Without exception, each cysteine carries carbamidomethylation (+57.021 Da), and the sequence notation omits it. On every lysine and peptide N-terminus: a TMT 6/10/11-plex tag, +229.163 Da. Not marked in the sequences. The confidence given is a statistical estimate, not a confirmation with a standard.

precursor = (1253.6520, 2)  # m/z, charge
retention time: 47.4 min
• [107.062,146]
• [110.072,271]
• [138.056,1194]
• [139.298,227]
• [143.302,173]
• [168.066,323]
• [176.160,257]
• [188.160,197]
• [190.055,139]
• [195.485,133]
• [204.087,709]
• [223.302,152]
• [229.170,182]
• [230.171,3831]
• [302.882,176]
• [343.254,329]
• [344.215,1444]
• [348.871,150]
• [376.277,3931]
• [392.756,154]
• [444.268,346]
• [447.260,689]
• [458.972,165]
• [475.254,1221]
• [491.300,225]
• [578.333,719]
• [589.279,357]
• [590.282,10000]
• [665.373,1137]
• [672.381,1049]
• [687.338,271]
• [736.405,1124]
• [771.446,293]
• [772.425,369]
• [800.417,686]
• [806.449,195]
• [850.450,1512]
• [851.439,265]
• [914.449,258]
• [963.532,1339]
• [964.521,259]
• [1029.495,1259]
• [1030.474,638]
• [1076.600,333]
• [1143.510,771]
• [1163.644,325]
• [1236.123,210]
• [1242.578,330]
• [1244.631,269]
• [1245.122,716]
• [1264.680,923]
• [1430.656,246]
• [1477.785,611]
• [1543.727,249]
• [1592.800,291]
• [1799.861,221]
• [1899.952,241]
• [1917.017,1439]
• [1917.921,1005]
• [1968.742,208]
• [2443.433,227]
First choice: NMDPLNDNVTSLLNASSDK [99%]
Elemental formula: C99[13C]8H178N26[15N]2O38S
Monoisotopic mass: 2505.2787 Da
Precursor mass error: +4.3 ppm
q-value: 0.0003
Protein's organism: Homo sapiens
Neutral mass: 2505.289 Da
Order not fixed by the main ion series: none
Explained peaks: 230.171 is cleaved tag, 344.215 is b1, 376.277 is y1, 447.260 is a2, 475.254 is b2, 491.300 is y2, 578.333 is y3, 590.282 is b3, 665.373 is y4, 687.338 is b4, 736.405 is y5, 772.425 is a5, 800.417 is b5, 850.450 is y6, 914.449 is b6, 963.532 is y7, 1029.495 is b7, 1076.600 is y8, 1143.510 is b8, 1163.644 is y9, 1242.578 is b9, 1244.631 is precursor-H2O(2+), 1245.122 is precursor-NH3(2+), 1264.680 is y10, 1430.656 is b11, 1477.785 is y12, 1899.952 is y16-NH3, 1917.017 is y16

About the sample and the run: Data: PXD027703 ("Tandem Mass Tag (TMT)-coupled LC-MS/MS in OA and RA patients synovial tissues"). The analysed material came from Homo sapiens. Recorded for this sample: run type: fraction series; material: synovial tissue; mixed groups: rheumatoid arthritis pools and osteoarthritis pools; extract: high pH reversed-phase peptide fraction. Cleaved with trypsin. MS instrument: Q Exactive | fragmentation: HCD.